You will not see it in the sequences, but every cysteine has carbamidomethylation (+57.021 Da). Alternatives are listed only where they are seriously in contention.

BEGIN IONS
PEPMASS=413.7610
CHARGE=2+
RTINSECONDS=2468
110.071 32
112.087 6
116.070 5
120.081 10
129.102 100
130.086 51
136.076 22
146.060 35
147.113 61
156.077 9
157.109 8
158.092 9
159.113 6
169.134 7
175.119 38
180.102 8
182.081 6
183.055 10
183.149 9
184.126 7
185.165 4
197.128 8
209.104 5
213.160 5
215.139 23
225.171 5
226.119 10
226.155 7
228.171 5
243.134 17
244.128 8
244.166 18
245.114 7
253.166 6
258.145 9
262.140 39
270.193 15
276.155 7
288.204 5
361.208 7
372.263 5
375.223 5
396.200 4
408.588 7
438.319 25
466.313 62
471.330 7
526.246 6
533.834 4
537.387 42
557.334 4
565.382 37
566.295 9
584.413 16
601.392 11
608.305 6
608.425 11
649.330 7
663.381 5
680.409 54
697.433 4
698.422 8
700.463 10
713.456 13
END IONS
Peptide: RLPVVDK
Confidence: probable, 90%
Modified residues: none
Chemical formula: C37H67N11O10
Monoisotopic mass: 825.5072 Da
Matched intensity: 52%
Peak assignments: 112.087 = R-NH3 immonium, 129.102 = y1-H2O, 130.086 = y1-NH3, 147.113 = y1, 244.128 = y2-H2O, 245.114 = y2-NH3, 253.166 = b2-NH3, 262.140 = y2, 270.193 = b2, 361.208 = y3, 438.319 = a4, 466.313 = b4, 537.387 = a5, 557.334 = y5, 565.382 = b5, 663.381 = b6-NH3, 680.409 = b6

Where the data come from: Digestion enzyme: trypsin. Instrument: Orbitrap Exploris 480; fragmentation: HCD.